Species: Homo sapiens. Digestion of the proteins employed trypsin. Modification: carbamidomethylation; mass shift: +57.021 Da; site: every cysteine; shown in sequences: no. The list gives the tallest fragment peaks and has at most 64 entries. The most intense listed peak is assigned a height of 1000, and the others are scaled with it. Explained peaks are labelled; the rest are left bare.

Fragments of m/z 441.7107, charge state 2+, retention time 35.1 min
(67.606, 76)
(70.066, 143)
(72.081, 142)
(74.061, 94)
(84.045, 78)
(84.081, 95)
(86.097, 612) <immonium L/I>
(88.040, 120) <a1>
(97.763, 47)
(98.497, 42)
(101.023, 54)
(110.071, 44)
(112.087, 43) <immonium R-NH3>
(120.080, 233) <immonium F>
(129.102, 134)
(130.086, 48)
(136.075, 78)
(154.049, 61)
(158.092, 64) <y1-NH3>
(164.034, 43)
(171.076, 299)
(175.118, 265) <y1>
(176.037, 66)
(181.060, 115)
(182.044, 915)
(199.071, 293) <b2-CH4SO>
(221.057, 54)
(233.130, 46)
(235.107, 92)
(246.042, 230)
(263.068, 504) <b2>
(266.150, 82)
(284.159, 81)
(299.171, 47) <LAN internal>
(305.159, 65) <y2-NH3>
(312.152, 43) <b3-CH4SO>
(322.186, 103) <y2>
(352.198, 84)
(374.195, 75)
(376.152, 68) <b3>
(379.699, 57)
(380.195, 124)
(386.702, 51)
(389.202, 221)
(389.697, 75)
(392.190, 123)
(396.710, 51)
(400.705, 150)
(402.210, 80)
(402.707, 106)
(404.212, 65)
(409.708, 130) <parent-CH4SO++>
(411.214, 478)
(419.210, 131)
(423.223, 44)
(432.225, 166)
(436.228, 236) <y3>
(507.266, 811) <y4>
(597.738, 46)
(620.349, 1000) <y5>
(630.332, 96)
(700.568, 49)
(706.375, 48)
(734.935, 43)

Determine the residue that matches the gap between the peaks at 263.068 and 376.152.
The gap equals 113.084 and corresponds to leucine or isoleucine (L/I), which has a residue mass of 113.084.

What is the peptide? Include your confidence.
DM[Oxidation]LANFR (99%)

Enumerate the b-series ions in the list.
b2 and b3.